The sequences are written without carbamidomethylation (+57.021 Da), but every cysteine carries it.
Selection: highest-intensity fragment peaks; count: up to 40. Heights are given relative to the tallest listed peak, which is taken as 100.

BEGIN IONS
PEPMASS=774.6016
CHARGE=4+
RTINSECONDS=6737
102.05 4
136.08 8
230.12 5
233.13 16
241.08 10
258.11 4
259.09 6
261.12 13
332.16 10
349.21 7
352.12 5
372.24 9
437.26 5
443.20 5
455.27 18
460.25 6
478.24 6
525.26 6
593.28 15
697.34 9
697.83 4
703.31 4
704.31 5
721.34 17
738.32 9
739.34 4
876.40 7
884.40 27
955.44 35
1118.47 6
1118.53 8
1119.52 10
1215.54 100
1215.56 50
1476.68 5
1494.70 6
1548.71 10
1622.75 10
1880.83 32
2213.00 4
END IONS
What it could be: {"RSKT[+79.9663]PASLQSQETQEEPYAYQDETTK": "75%", "RSKTPAS[+79.9663]LQSQETQEEPYAYQDETTK": "15%"}
Too few site-determining ions to place the modification firmly.
Neutral mass: 3094.377 Da
Fragment ions (best match): 349.21 y(3); 478.24 y(4); 593.28 y(5); 884.40 y(7); 955.44 y(8); 1215.56 y(10); 372.24 b(3); 721.34 b(6); 525.26 b(9) 2+; 697.34 b(12) 2+; 1494.70 b(13); 1622.75 b(14); 876.40 b(15) 2+; 1880.83 b(16); 460.25 y(4)-H2O; 703.31 y(6)-H2O; 455.27 b(4)-H3PO4; 704.31 b(6)-NH3; 1118.53 b(10)-H2O; 1119.52 b(10)-NH3; 1476.68 b(13)-H2O; 739.34 b(13)-NH3 2+; 258.11 int. QE; 259.09 int. EE; 261.12 int. PY; 332.16 int. PYA; 102.05 imm E; 136.08 imm Y

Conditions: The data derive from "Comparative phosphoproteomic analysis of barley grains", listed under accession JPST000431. Sample conditions: organism: Hordeum vulgare; material: seed embryo; extract: phosphopeptide enrichment (HAMMOC). Protein cleavage by trypsin. Measurements were performed with TripleTOF 5600 as the instrument.